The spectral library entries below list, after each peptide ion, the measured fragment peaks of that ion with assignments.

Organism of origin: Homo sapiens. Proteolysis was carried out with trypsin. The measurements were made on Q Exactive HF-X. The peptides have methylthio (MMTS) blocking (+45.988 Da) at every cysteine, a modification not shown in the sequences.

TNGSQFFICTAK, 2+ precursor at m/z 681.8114
100.316;161
110.717;151
122.469;186
140.630;160
142.637;145
216.097;653 [b2]
226.630;1000
226.658;941
236.461;166
253.128;208
315.130;222
319.196;249 [y3]
468.188;402 [y4]
581.273;228 [y5]
673.312;195 [precursor-17^2]
728.347;477 [y6]
738.413;204
875.414;927 [y7]
1003.463;343 [y8]
1090.504;224 [y9]
1147.517;707 [y10]
Estimated confidence: 0.99

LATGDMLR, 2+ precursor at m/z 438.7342
104.053;172 [imm. M]
110.071;317
112.088;107 [imm. R-17]
116.071;132
120.081;211
127.086;370
129.102;313
130.086;107
136.076;263
147.112;128
156.113;109
157.133;902 [a2]
158.092;263 [y1-17]
159.076;89 [TG internal]
161.093;107
169.060;99
173.128;227
175.090;118
175.119;1000 [y1]
185.128;322 [b2]
191.118;97
201.123;117
217.136;158
221.128;168
227.802;515
233.128;102
255.146;104
261.123;189
271.175;254 [y2-17]
272.171;89
274.102;431 [TGD internal]
288.203;158 [y2]
419.243;886 [y3]
534.272;232 [y4]
560.313;175
591.294;370 [y5]
673.401;89
692.340;496 [y6]
702.324;154
763.378;293 [y7]
Estimated confidence: 0.99